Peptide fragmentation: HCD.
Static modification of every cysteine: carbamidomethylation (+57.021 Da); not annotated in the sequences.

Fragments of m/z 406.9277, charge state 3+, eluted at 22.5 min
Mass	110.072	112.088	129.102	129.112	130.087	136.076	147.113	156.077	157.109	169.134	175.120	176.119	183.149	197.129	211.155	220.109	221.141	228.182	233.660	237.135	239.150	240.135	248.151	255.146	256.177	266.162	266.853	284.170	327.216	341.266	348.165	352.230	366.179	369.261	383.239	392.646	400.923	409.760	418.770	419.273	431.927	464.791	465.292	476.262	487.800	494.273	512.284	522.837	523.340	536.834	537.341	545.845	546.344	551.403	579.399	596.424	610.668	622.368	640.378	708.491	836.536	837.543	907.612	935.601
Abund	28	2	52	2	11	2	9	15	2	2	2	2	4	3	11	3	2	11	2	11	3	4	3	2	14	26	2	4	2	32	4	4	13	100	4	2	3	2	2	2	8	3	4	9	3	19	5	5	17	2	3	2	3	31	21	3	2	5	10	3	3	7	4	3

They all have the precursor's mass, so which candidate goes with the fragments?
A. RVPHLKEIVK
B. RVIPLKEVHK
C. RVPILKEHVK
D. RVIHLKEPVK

B
How many b and y ions match? 3 for A, 13 for B, 10 for C and 4 for D.

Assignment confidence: confident, 99%
Assignments: 369.26 = b3; 129.10 = y1-H2O; 341.27 = a3; 551.40 = a5; 110.07 = immonium H; 266.16 = y2-H2O; 579.40 = b5; 494.27 = y4-H2O; 256.18 = b2; 366.18 = internal EVH; 228.18 = a2; 237.14 = internal VH; 130.09 = y1-NH3; 640.38 = y5; 147.11 = y1; 512.28 = y4; 622.37 = y5-H2O; 522.84 = y9-H2O++; 284.17 = y2; 383.24 = y3; 907.61 = a8; 348.17 = internal EVH-H2O; 352.23 = b3-NH3; 239.15 = b2-NH3; 400.92 = prec-H2O+++; 836.54 = b7; 935.60 = b8; 129.11 = a1; 536.83 = b9++; 418.77 = b7++; 112.09 = immonium R-NH3; 409.76 = b7-H2O++; 233.66 = b4++